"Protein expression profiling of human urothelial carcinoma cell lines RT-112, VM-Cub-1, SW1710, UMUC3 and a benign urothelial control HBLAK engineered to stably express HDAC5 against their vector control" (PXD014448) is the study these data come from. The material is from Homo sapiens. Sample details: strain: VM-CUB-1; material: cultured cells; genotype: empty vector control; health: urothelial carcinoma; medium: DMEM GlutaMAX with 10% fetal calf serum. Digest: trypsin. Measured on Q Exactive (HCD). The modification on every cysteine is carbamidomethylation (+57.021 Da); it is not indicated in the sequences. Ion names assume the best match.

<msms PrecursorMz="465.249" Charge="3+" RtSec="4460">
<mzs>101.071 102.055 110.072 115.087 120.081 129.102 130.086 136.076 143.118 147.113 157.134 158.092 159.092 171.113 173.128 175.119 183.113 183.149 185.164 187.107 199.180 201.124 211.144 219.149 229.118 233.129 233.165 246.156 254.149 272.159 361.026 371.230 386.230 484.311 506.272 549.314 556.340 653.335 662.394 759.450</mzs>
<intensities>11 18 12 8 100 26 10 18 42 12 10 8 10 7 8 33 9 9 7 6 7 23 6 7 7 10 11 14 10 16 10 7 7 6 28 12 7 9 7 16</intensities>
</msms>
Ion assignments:
mz,ion
175.119,y1
246.156,y2
506.272,y4
653.335,y5
201.124,b2
272.159,b3
371.230,b4
484.311,b5
158.092,y1-17
183.113,b2-18
254.149,b3-18
173.128,a2
143.118,int AV-28
171.113,int AV
183.149,int IP-28
211.144,int IP
120.081,Imm-F
136.076,Imm-Y
Assignment: VTAVIPCFPYAR
Probability: 99%
Alternative assignments: none
PTMs: only the fixed ones; Bonds covered: 8 of 11; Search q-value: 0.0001; Measured neutral mass: 1392.725 Da